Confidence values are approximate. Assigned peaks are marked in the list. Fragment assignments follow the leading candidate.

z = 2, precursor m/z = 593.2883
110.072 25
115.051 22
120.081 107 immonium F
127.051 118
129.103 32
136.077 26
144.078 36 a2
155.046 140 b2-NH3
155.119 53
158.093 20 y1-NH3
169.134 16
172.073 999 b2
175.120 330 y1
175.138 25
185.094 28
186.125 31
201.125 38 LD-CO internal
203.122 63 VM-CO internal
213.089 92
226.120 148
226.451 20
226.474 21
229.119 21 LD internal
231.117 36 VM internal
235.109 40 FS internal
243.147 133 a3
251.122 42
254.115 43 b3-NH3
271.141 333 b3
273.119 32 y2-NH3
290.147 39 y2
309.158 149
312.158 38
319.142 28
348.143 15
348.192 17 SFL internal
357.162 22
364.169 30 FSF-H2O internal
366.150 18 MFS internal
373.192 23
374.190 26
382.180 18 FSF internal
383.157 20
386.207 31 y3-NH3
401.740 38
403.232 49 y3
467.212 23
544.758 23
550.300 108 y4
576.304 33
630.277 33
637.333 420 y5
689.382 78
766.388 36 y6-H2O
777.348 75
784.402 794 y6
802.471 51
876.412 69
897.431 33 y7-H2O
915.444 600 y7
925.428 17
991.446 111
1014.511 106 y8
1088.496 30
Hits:
* GNVMFSFLDR - 99%
Modifications: none | Monoisotopic mass: 1184.5648 Da | Share of listed intensity explained: 74% | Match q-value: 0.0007 | Neutral mass: 1184.562 Da | Order taken from the database: G1-N2

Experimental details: The digesting enzyme was trypsin. The technique used to fragment the peptides was HCD.